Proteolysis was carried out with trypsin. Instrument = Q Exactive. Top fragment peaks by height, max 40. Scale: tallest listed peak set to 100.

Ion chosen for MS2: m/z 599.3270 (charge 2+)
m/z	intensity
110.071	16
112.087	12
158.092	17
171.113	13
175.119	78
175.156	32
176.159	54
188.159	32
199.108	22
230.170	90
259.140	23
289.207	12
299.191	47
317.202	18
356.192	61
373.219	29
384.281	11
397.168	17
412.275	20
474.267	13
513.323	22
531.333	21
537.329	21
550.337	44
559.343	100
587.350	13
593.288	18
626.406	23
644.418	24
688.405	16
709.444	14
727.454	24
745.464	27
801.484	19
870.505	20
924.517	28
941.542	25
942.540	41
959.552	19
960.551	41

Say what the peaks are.
* 175.119 = y1
* 373.219 = y3
* 474.267 = y4
* 587.350 = y5
* 688.405 = y6
* 801.484 = y7
* 397.168 = b1
* 158.092 = y1-NH3
* 259.140 = y2-NH3
* 356.192 = y3-NH3
* 412.275 = b2-H3PO4
* 513.323 = b3-H3PO4
* 593.288 = b3-H2O
* 626.406 = b4-H3PO4
* 727.454 = b5-H3PO4
* 550.337 = p-H3PO4 2+
* 112.087 = Imm-R-NH3
* 230.170 = tag ion

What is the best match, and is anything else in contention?
#1 [+229.1629]-S[+79.9663]LTLTPTR (prob. 99%)

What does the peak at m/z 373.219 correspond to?
Ion: y3. m/z: 373.219. Corresponds to the last 3 residues (PTR), charge 1+.

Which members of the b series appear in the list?
b1.

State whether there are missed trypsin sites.
Count: 0.